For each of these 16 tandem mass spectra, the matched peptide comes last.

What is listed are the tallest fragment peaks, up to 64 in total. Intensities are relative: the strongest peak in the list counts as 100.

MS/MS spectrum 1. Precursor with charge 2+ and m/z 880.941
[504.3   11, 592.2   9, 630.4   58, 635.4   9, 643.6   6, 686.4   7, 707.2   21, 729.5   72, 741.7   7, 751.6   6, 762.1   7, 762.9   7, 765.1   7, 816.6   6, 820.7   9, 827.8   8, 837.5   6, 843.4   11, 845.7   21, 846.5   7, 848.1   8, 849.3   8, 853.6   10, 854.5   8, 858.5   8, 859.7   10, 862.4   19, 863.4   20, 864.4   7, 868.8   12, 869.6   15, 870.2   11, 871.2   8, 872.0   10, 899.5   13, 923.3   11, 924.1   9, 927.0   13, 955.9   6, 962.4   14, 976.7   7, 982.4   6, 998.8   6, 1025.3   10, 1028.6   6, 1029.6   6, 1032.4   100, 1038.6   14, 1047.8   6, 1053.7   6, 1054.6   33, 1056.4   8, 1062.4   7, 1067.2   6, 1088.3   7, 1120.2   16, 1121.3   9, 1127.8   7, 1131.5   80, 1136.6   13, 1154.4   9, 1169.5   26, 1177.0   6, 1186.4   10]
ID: YEWLDPEVVPNSISI
Assignment confidence: highly likely, 90%
Explained peaks: 592.2 [b4], 630.4 [y6], 707.2 [b5], 729.5 [y7], 872.0 [precursor-H2O(2+)], 1032.4 [b8], 1054.6 [y10], 1131.5 [b9], 1169.5 [y11]

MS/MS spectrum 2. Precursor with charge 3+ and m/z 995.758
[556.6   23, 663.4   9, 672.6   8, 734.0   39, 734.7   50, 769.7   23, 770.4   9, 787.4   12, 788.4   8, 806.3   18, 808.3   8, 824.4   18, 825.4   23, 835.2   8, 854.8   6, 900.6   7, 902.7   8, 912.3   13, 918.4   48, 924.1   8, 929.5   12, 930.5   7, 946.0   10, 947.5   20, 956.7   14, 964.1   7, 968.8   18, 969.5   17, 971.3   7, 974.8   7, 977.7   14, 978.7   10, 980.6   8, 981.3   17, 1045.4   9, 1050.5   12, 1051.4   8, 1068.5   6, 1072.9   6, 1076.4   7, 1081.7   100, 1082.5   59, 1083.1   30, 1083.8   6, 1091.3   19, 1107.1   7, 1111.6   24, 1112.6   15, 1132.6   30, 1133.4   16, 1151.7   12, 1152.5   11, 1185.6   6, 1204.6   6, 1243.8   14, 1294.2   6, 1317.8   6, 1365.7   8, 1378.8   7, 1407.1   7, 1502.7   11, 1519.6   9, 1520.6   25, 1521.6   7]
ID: GYDEEETPETPEAAPEEPQVDPEEAAR
Assignment confidence: highly likely, 90%
Explained peaks: 556.6 [y10(2+)], 734.0 [y13(2+)], 769.7 [y14(2+)], 770.4 [y7-NH3], 787.4 [y7], 806.3 [b7-H2O], 824.4 [b7], 918.4 [y17(2+)], 968.8 [y18(2+)], 1050.5 [b9 or b19(2+)], 1081.7 [y20(2+)], 1111.6 [y10], 1112.6 [y10 13C], 1133.4 [b10-H2O], 1519.6 [b14]

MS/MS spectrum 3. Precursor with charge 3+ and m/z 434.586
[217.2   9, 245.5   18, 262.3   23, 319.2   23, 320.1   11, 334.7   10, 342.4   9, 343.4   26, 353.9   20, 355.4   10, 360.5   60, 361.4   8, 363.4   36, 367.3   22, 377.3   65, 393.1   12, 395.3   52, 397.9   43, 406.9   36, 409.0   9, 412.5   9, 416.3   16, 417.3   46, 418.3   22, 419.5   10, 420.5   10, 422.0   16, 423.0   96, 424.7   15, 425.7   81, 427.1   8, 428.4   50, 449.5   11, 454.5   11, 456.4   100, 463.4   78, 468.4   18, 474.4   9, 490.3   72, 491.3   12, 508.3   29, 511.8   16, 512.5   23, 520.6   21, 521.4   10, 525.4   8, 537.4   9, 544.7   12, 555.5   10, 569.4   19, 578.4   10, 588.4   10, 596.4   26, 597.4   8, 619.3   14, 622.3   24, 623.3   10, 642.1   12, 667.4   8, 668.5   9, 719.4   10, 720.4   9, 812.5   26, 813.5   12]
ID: KIIIGASELDSR
Assignment confidence: almost certain, 99%
Explained peaks: 262.3 [y2], 342.4 [b7(2+)], 353.9 [y6(2+)], 377.3 [y3], 397.9 [b8-H2O(2+)], 406.9 [b8(2+)], 463.4 [b9(2+)], 468.4 [b4], 474.4 [y9(2+)], 490.3 [y4], 491.3 [y4 13C], 525.4 [b5], 578.4 [b6-H2O or y11-H2O(2+)], 596.4 [b6], 597.4 [b6 13C], 619.3 [y5], 812.5 [b8], 813.5 [b8 13C]

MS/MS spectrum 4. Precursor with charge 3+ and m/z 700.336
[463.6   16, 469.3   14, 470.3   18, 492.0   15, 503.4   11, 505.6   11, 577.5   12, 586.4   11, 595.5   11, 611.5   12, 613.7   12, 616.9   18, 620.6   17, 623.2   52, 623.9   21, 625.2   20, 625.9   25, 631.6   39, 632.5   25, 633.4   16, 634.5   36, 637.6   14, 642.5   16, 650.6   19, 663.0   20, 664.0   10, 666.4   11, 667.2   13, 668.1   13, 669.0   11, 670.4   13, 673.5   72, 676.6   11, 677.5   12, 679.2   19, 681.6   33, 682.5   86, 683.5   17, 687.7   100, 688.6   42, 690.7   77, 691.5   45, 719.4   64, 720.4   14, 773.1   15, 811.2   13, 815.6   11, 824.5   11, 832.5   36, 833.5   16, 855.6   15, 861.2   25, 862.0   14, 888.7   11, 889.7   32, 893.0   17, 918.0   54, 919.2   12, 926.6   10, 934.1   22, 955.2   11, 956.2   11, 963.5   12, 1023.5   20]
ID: VSQHQNDNSSGLISELQDK
Assignment confidence: almost certain, 99%
Source protein: Sarcolemmal membrane-associated protein (A0A8W8M6G1)
Explained peaks: 503.4 [y4], 634.5 [b12(2+)], 690.7 [b13(2+)], 719.4 [y6], 720.4 [y6 13C], 824.5 [y15(2+)], 832.5 [y7], 833.5 [y7 13C], 855.6 [b16(2+)], 893.0 [y16(2+)]

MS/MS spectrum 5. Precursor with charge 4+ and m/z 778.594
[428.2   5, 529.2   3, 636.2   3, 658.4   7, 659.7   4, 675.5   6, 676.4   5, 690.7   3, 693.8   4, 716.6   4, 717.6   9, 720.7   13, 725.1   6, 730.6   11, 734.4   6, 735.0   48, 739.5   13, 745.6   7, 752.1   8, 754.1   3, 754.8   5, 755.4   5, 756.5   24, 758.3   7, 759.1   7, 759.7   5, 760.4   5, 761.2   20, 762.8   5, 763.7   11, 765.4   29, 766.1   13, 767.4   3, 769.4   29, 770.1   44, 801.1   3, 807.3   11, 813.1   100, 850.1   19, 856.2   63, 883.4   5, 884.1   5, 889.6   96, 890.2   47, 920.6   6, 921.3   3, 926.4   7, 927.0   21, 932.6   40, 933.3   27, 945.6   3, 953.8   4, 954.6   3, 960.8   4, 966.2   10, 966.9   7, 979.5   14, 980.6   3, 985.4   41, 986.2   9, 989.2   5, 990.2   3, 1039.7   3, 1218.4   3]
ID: ASGTETENGDATAGENKTENKTDDQQGQSK
Assignment confidence: highly likely, 90%
Source protein: XK-related protein (CGI_10026220, K1QE53)
Explained peaks: 428.2 [b5-H2O], 675.5 [y6], 717.6 [y20(3+)], 813.1 [y23(3+) or b24(3+)], 856.2 [y24(3+) or b25(3+)], 889.6 [y25(3+)], 932.6 [b19(2+) or y26(3+)], 966.2 [y27(3+)], 985.4 [y28(3+)]

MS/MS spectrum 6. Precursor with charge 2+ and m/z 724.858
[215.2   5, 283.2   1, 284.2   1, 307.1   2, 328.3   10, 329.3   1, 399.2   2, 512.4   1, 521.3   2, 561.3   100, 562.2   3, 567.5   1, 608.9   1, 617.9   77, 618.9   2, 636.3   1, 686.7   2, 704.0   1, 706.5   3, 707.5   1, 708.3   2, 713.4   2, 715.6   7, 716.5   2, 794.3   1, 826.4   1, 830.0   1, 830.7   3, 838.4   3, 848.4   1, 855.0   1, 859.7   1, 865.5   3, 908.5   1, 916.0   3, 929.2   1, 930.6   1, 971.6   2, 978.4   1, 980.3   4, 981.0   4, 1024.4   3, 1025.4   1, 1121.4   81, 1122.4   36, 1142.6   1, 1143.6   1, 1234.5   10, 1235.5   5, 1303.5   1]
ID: TILPWDSDTIC[+57.0215]K
Assignment confidence: almost certain, 99%
Explained peaks: 215.2 [b2], 307.1 [y2], 328.3 [b3], 521.3 [y4], 561.3 [y9(2+)], 617.9 [y10(2+)], 636.3 [y5], 838.4 [y7], 1024.4 [y8], 1025.4 [y8 13C], 1121.4 [y9], 1122.4 [y9 13C], 1142.6 [b10], 1143.6 [b10 13C], 1234.5 [y10], 1235.5 [y10 13C]

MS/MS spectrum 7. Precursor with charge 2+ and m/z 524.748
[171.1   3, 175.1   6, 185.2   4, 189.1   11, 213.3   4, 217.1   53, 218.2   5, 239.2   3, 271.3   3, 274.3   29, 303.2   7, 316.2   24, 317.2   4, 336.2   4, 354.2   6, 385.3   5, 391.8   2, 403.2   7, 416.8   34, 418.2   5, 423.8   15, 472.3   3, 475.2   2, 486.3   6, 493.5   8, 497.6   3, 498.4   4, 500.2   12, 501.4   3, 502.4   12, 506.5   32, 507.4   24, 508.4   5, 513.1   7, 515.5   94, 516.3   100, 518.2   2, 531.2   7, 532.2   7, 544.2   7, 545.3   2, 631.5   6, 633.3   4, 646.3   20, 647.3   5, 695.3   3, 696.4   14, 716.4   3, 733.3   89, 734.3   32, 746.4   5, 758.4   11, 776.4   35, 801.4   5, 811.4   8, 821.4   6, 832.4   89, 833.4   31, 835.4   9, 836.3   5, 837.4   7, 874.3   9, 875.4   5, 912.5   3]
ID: SEVSDDLQR
Assignment confidence: almost certain, 99%
Explained peaks: 175.1 [y1], 189.1 [a2], 217.1 [b2], 303.2 [y2], 316.2 [b3], 403.2 [b4], 416.8 [y7(2+)], 500.2 [b5-H2O], 515.5 [precursor-H2O(2+)], 518.2 [b5], 531.2 [y4], 633.3 [b6], 646.3 [y5], 647.3 [y5 13C], 716.4 [y6-NH3], 733.3 [y6], 734.3 [y6 13C], 746.4 [b7], 832.4 [y7], 833.4 [y7 13C], 874.3 [b8], 875.4 [b8 13C]

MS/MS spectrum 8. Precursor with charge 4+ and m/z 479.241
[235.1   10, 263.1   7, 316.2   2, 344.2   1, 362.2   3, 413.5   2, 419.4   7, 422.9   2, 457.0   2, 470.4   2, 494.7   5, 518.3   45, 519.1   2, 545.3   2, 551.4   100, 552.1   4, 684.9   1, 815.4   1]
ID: DFVALC[+57.0215]QKDPDVLHEK
Assignment confidence: highly likely, 90%
Explained peaks: 235.1 [a2], 263.1 [b2], 362.2 [b3], 419.4 [y7(2+)], 494.7 [y12(3+)], 518.3 [y13(3+) or a5], 551.4 [y14(3+)]

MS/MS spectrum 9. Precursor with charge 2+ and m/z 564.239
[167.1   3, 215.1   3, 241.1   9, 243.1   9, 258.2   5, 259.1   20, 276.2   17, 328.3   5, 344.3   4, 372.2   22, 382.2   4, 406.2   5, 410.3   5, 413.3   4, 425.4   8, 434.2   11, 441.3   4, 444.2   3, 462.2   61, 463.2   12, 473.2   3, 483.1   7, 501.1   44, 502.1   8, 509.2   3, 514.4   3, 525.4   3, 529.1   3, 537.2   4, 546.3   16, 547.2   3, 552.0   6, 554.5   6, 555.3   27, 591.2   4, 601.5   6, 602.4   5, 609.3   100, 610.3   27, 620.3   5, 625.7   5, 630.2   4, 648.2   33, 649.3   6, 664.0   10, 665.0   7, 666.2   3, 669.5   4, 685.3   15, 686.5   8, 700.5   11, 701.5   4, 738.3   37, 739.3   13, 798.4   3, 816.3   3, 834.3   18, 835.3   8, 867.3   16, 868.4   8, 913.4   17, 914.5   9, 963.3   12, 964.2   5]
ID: EMEEFWEK
Assignment confidence: almost certain, 99%
Source protein: Succinate dehydrogenase cytochrome b560 subunit, mitochondrial (CGI_10016543, K1R921)
Explained peaks: 243.1 [b2-H2O], 258.2 [y2-H2O], 259.1 [y2-NH3], 276.2 [y2], 372.2 [b3-H2O], 434.2 [y6(2+)], 444.2 [y3-H2O], 462.2 [y3], 463.2 [y3 13C], 501.1 [b4-H2O], 502.1 [b4-H2O 13C], 555.3 [precursor-H2O(2+)], 591.2 [y4-H2O], 609.3 [y4], 610.3 [y4 13C], 648.2 [b5-H2O], 649.3 [b5-H2O 13C], 738.3 [y5], 739.3 [y5 13C], 834.3 [b6-H2O], 835.3 [b6-H2O 13C], 867.3 [y6], 868.4 [y6 13C], 963.3 [b7-H2O], 964.2 [b7-H2O 13C]

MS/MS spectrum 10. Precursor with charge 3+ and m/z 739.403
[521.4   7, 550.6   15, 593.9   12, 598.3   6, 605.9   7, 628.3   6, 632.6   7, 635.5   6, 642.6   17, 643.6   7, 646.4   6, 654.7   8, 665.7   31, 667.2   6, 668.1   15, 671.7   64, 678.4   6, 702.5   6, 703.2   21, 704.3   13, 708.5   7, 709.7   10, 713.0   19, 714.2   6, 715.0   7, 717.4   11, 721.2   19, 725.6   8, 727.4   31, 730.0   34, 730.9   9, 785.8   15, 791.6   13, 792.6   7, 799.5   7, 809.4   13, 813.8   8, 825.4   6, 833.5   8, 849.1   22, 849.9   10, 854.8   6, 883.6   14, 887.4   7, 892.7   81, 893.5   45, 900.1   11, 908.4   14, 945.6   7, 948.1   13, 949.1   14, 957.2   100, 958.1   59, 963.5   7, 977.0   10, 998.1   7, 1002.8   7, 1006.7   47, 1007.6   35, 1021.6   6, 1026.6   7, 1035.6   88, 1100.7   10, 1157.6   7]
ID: MSGTIGVAAVTAGPGLTNTVTAVK
Assignment confidence: highly likely, 90%
Explained peaks: 628.3 [b7-H2O], 646.4 [b7], 665.7 [y14(2+)], 715.0 [y15(2+)], 717.4 [b8], 785.8 [y17(2+)], 833.5 [y8], 887.4 [b10], 900.1 [b20(2+)], 977.0 [b22-H2O(2+)], 1035.6 [b23(2+)], 1100.7 [y11], 1157.6 [y12]

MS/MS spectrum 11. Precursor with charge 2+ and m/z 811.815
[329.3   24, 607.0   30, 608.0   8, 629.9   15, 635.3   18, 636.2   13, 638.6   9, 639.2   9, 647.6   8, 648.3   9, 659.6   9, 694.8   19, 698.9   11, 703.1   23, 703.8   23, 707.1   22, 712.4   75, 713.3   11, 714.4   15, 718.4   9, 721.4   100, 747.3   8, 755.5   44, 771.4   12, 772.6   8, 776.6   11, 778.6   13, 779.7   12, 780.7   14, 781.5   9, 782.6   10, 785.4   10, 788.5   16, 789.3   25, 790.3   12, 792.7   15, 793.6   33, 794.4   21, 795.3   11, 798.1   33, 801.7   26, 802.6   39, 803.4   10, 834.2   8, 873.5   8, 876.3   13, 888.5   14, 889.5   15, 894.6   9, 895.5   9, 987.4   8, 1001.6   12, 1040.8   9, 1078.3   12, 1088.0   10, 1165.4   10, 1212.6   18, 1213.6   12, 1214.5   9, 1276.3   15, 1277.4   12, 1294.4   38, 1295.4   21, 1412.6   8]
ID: EHSGSYQSSDSEFY
Assignment confidence: almost certain, 99%
Explained peaks: 329.3 [y2], 721.4 [b13(2+)], 747.3 [y6], 771.4 [b7-H2O], 789.3 [b7], 790.3 [b7 13C], 802.6 [precursor-H2O(2+)], 834.2 [y7], 876.3 [b8], 1078.3 [b10], 1165.4 [b11], 1212.6 [y10], 1213.6 [y10 13C], 1294.4 [b12], 1295.4 [b12 13C]

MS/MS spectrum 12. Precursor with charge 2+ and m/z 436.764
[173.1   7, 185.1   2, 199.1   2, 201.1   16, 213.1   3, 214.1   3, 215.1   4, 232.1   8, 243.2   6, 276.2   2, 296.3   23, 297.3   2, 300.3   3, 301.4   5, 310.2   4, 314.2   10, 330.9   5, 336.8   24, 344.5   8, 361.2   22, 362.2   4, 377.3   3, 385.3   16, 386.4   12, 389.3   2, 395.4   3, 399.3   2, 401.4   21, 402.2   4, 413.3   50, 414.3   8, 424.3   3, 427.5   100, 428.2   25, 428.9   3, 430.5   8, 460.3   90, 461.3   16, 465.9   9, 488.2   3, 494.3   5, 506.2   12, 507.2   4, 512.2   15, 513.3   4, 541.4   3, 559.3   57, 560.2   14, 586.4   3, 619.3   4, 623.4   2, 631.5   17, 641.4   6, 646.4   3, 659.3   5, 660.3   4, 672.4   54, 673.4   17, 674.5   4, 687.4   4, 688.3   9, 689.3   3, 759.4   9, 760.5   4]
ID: LSLVVEGR
Assignment confidence: almost certain, 99%
Explained peaks: 173.1 [a2], 201.1 [b2], 214.1 [y2-H2O], 215.1 [y2-NH3], 232.1 [y2], 296.3 [b3-H2O], 314.2 [b3], 336.8 [y6(2+)], 361.2 [y3], 362.2 [y3 13C], 385.3 [a4], 413.3 [b4], 414.3 [b4 13C], 427.5 [precursor-H2O(2+)], 460.3 [y4], 461.3 [y4 13C], 494.3 [b5-H2O], 512.2 [b5], 513.3 [b5 13C], 559.3 [y5], 560.2 [y5 13C], 623.4 [b6-H2O], 641.4 [b6], 672.4 [y6], 673.4 [y6 13C], 759.4 [y7], 760.5 [y7 13C]

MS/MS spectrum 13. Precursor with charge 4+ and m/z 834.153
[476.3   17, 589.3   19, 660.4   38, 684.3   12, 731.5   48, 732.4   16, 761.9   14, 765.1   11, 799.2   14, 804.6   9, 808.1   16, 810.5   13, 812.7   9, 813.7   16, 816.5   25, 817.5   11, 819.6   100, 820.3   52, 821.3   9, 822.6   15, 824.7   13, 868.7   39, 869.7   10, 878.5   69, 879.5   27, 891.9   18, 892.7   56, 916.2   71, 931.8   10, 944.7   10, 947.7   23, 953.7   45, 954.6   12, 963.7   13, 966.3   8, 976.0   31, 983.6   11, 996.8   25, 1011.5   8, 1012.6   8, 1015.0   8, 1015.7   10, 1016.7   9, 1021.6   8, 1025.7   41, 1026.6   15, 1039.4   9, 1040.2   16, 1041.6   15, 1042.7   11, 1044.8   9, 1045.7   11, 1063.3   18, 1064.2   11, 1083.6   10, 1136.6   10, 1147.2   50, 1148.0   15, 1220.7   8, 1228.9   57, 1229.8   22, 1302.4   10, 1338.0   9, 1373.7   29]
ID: VGDPLDDGTLYGPLHSQQGVDQYFAALEEAK
Assignment confidence: highly likely, 90%
Explained peaks: 476.3 [y4], 589.3 [y5], 660.4 [y6], 684.3 [a7], 731.5 [y7], 732.4 [y7 13C], 810.5 [b16-H2O(2+)], 819.6 [b16(2+)], 878.5 [y8], 879.5 [y8 13C], 892.7 [y16(2+)], 947.7 [b18(2+)], 976.0 [b19(2+)], 983.6 [b10], 1025.7 [b20(2+)], 1041.6 [y9], 1042.7 [y9 13C], 1147.2 [b22(2+)], 1228.9 [b23(2+)], 1302.4 [b24(2+)], 1338.0 [b25(2+)]

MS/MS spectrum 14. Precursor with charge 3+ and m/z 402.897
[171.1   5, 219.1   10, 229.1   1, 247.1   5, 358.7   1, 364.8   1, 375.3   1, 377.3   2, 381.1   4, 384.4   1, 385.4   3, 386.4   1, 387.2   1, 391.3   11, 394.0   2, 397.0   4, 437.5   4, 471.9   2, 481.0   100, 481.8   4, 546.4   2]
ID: DMSSIITALKK
Assignment confidence: highly likely, 90%
Explained peaks: 219.1 [a2], 247.1 [b2], 394.0 [y7(2+)], 397.0 [precursor-H2O(3+)], 437.5 [y8(2+)], 481.0 [y9(2+)]

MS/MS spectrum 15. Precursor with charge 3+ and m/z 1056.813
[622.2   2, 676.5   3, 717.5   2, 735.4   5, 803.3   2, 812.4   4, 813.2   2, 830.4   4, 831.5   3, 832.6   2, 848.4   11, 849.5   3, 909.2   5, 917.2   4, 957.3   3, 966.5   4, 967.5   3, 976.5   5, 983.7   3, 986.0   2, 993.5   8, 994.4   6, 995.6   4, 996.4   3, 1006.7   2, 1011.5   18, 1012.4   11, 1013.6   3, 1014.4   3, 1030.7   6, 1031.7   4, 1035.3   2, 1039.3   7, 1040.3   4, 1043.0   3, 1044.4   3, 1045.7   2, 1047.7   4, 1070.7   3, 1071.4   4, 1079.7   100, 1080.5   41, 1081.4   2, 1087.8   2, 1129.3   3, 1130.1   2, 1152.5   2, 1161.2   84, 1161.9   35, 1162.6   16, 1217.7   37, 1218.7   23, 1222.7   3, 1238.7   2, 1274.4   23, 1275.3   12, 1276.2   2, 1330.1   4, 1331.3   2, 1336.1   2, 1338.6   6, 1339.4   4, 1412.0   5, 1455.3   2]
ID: GDSSFQLLYPEDM[+15.9949]EENDLEEATHIIEK
Assignment confidence: highly likely, 90%
Source protein: Small ribosomal subunit protein mS31 (A0A8W8JDX6)
Explained peaks: 622.2 [b6], 735.4 [b7], 830.4 [b8-H2O], 831.5 [b8-H2O 13C], 848.4 [b8], 849.5 [b8 13C], 966.5 [y16(2+)], 1011.5 [b9], 1012.4 [b9 13C], 1079.7 [y18(2+)], 1161.2 [y19(2+)], 1217.7 [y20(2+)], 1274.4 [y21(2+)], 1455.3 [y24(2+)]

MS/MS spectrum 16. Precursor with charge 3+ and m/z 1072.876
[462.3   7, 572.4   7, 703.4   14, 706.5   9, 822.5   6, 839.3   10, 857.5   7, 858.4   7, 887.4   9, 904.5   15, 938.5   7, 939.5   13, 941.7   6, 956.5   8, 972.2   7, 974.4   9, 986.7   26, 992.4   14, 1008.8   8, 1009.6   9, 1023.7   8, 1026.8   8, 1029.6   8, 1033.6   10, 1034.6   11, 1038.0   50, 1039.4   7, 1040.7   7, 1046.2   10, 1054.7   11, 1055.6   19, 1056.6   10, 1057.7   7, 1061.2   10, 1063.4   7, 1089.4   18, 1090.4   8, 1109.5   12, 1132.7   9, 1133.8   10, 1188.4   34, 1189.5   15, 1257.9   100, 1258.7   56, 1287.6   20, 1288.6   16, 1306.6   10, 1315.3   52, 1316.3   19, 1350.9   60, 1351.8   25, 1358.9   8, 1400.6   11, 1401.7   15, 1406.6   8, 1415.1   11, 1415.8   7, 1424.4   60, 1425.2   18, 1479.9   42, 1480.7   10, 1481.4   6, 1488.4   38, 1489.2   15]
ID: LQQFADPSLAESWDNVGLLVEPTPPHEVK
Assignment confidence: almost certain, 99%
Source protein: NIF3-like protein 1 (CGI_10016084, K1RLN1)
Explained peaks: 703.4 [b6], 706.5 [y6], 887.4 [b8], 904.5 [y8], 956.5 [y17-H2O(2+)], 986.7 [b18(2+)], 1033.6 [y9], 1109.5 [y20(2+)], 1132.7 [y10], 1257.9 [y23(2+)], 1287.6 [b12], 1288.6 [b12 13C], 1315.3 [y24(2+)], 1350.9 [y25(2+)], 1358.9 [y12], 1415.8 [y13], 1424.4 [y26(2+)], 1488.4 [y27(2+)]

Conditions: The analysed material came from Magallana gigas. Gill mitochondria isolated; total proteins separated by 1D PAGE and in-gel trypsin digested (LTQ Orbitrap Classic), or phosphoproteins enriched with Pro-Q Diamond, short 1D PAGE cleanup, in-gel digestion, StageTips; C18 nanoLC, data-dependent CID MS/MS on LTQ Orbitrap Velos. Cleaved with trypsin. The fragment scans are low resolution (about ±0.5 m/z).